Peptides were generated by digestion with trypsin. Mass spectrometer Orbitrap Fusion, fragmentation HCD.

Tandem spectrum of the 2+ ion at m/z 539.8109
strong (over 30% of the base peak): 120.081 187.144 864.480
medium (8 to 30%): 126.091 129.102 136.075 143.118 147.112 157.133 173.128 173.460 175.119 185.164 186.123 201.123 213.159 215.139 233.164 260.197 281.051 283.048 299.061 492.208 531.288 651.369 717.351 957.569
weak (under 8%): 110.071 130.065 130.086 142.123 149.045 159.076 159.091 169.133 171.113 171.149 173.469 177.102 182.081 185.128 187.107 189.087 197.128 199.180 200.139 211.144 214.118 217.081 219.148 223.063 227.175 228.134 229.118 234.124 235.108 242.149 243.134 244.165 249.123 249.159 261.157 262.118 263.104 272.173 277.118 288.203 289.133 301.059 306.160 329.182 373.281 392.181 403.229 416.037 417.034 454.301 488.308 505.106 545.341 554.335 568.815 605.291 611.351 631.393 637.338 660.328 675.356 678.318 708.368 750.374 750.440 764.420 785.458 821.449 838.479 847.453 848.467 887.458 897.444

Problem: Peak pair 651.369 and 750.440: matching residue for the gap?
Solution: The two peaks differ by 99.071; this matches valine (V), residue mass 99.068.

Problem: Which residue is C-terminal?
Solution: It is lysine (K).

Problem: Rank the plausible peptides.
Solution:
- TINVYDILK (99%)

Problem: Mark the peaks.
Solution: y1-H2O 129.102, y1-NH3 130.086, immonium Y 136.075, y1 147.112, a2 187.144, b2-H2O 197.128, b2 215.139, y2 260.197, b3 329.182, y3 373.281, int(YDI) 392.181, y4 488.308, int(NVYD) 492.208, y5 651.369, y6 750.440, y7-NH3 847.453, y7 864.480